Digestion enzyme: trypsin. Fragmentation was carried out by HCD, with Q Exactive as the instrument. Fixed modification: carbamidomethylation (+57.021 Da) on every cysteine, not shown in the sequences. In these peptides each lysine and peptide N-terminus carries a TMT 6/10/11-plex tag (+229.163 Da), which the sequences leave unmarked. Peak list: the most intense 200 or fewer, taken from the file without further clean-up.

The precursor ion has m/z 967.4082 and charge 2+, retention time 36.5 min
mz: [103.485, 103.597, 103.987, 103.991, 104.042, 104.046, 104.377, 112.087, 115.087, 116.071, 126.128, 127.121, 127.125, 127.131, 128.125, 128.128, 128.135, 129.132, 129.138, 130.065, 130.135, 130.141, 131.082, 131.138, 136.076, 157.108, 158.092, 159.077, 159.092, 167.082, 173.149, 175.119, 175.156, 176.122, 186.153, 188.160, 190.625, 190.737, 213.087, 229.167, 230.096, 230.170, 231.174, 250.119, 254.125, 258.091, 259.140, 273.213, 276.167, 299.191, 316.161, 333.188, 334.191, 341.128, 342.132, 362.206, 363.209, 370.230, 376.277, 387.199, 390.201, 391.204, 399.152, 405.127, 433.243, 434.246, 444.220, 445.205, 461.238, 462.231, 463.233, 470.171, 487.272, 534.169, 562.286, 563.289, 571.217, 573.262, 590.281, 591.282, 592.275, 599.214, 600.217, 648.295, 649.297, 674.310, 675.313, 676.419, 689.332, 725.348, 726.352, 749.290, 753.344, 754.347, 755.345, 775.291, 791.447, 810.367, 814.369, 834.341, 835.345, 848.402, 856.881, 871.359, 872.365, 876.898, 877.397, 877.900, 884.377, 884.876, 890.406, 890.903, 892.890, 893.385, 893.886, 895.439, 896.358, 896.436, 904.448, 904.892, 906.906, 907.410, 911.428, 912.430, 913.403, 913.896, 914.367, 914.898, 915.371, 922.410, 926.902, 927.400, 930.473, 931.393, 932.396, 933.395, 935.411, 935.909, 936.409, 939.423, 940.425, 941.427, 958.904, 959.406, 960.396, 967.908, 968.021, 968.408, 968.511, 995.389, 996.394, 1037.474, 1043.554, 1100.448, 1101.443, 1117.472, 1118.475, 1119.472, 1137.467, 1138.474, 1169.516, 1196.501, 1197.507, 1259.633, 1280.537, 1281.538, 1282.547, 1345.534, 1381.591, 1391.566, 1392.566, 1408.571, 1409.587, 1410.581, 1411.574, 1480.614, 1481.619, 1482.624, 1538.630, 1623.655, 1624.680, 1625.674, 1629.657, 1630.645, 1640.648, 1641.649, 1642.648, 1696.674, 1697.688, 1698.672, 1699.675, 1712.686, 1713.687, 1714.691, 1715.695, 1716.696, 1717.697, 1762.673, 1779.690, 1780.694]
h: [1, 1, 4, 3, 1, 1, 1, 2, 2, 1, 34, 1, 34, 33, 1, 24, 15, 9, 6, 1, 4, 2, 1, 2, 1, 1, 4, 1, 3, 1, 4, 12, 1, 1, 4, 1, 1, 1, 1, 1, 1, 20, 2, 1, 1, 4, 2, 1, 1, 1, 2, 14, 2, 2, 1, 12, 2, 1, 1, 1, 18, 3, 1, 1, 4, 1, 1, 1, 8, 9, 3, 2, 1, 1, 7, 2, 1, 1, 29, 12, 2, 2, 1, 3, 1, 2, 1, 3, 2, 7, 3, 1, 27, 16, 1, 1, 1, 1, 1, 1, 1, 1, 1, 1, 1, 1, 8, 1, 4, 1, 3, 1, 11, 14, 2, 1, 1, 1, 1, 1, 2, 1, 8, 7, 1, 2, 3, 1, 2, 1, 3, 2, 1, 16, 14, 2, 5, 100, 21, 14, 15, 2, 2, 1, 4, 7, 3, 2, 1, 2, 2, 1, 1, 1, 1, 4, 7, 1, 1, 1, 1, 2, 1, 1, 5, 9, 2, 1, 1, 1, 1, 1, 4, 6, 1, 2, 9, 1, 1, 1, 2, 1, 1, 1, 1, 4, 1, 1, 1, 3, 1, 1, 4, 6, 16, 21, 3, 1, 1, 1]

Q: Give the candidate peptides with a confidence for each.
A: CAEYWPCM(ox)EEGTR
Posterior probability: 0.99

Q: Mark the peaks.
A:
Imm-R-NH3 112.087
reporter 126.128
reporter 127.121
reporter 127.125
reporter 127.131
reporter 128.125
reporter 128.128
reporter 128.135
reporter 129.132
reporter 129.138
reporter 130.135
reporter 130.141
reporter 131.138
Imm-Y 136.076
y1-H2O 157.108
y1-NH3 158.092
Imm-W 159.092
y1 175.119
y1 iso1 176.122
cleaved tag 230.170
cleaved tag iso1 231.174
y2-NH3 259.140
y2 276.167
y3-NH3 316.161
y3 333.188
y3 iso1 334.191
a1 362.206
a1 iso1 363.209
b1 390.201
b1 iso1 391.204
int PCM(ox) 405.127
a2 433.243
a2 iso1 434.246
y4-H2O 444.220
y4-NH3 445.205
b2 461.238
y4 462.231
y4 iso1 463.233
int PCM(ox)E 534.169
a3 562.286
a3 iso1 563.289
y5-H2O 573.262
b3 590.281
b3 iso1 591.282
y6-CH4SO 674.310
y6-CH4SO iso1 675.313
a4 725.348
a4 iso1 726.352
b4 753.344
b4 iso1 754.347
b4 iso2 755.345
y7-CH4SO 834.341
y7-CH4SO iso1 835.345
a5 911.428
a5 iso1 912.430
y8-CH4SO 931.393
y8-CH4SO iso1 932.396
y8-CH4SO iso2 933.395
parent-CH4SO++ 935.411
b5 939.423
b5 iso1 940.425
b5 iso2 941.427
y8 995.389
y8 iso1 996.394
y9-CH4SO 1117.472
b7 1196.501
b7 iso1 1197.507
y10-CH4SO 1280.537
y11-CH4SO 1409.587
y11-CH4SO iso1 1410.581
y11-CH4SO iso2 1411.574
y12-CH4SO 1480.614
b11-H2O 1640.648